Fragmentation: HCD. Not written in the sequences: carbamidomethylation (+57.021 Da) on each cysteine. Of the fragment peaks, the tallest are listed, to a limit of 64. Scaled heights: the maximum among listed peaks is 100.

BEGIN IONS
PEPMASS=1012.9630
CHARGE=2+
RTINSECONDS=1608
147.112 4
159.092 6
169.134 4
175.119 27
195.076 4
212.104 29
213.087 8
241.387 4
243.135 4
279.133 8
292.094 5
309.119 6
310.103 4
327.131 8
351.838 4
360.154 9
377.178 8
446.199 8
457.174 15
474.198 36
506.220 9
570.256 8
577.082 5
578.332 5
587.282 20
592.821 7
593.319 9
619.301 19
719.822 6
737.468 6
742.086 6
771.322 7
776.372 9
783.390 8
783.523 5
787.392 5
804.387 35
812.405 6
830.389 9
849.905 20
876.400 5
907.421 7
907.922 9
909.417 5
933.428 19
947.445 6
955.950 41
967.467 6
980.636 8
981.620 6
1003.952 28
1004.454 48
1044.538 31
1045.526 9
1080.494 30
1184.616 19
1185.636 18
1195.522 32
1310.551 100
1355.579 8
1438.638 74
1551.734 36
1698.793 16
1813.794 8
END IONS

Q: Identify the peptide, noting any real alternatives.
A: NPDFLKDDFEGQLESDR 0.99

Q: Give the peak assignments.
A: 1310.551: y11, 1438.638: y12, 1004.454: precursor-NH3(2+), 955.950: y16(2+), 1551.734: y13, 474.198: b4, 804.387: y7, 1195.522: y10, 1080.494: y9, 212.104: b2, 1003.952: precursor-H2O(2+), 175.119: y1, 849.905: y14(2+), 587.282: b5, 933.428: y8, 619.301: y5, 1698.793: y14, 457.174: b4-NH3, 776.372: y13(2+), 907.922: y15(2+) M+1, 506.220: y4, 360.154: y3-NH3, 377.178: y3, 327.131: b3, 570.256: b5-NH3, 213.087: internal PD, 907.421: y15(2+), 309.119: b3-H2O, 719.822: y12(2+), 812.405: b7-H2O, 243.135: internal LE, 310.103: b3-NH3, 195.076: b2-NH3